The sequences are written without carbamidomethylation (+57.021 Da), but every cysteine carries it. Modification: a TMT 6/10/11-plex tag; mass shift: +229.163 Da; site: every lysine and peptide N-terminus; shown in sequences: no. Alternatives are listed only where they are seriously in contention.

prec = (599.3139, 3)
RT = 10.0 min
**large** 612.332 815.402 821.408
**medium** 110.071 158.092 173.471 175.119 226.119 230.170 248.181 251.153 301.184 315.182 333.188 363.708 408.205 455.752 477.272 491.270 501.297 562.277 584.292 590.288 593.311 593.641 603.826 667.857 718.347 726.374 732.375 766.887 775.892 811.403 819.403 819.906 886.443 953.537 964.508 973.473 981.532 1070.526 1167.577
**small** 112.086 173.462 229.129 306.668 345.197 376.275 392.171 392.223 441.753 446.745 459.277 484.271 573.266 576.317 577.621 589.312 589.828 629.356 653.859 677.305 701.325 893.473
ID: DRQPPSAPQQESAR - 99%
Formula: C71[13C]4H123N24[15N]O26; Calculated monoisotopic mass: 1794.9176 Da; Cleavages seen: 13 of 13; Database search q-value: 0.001; From protein: THO complex subunit 2 (CTHT_0037990, G0S891); Observed mass: 1794.920 Da
Annotation:
- y_7, 815.402
- b_3-NH3, 612.332
- b_7(2+), 491.270
- y_1, 175.119
- y_11, 1167.577
- b_2(2+), 251.153
- y_5, 590.288
- b_11(2+), 732.375
- b_9(2+), 603.826
- b_3(2+), 315.182
- y_3, 333.188
- y_6, 718.347
- cleaved tag, 230.170
- y_7(2+), 408.205
- y_9, 973.473
- prec-NH3(3+), 593.641
- y_10, 1070.526
- b_6(2+), 455.752
- b_7, 981.532
- b_10(2+), 667.857
- b_2, 501.297
- b_12(2+), 775.892
- int. QP, 226.119
- a_7, 953.537
- y_11(2+), 584.292
- y_13(2+), 726.374
- y_8, 886.443
- b_12-H2O(2+), 766.887
- y_1-NH3, 158.092
- b_7-NH3, 964.508
- prec-H2O(3+), 593.311
- b_4(2+), 363.708
- b_13(2+), 811.403
- b_1, 345.197
- b_2-NH3, 484.271
- b_6-NH3, 893.473
- b_6-H2O(2+), 446.745
- imm. R-NH3, 112.086
- y_5-NH3, 573.266
- b_3-NH3(2+), 306.668
- y_2-NH3, 229.129
- y_6-NH3, 701.325
- b_3, 629.356

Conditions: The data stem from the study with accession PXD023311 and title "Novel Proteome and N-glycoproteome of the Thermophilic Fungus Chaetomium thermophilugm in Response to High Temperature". The sample was taken from Thermochaetoides thermophila. For digestion, trypsin was used. Data were collected with HCD fragmentation on Q Exactive Plus.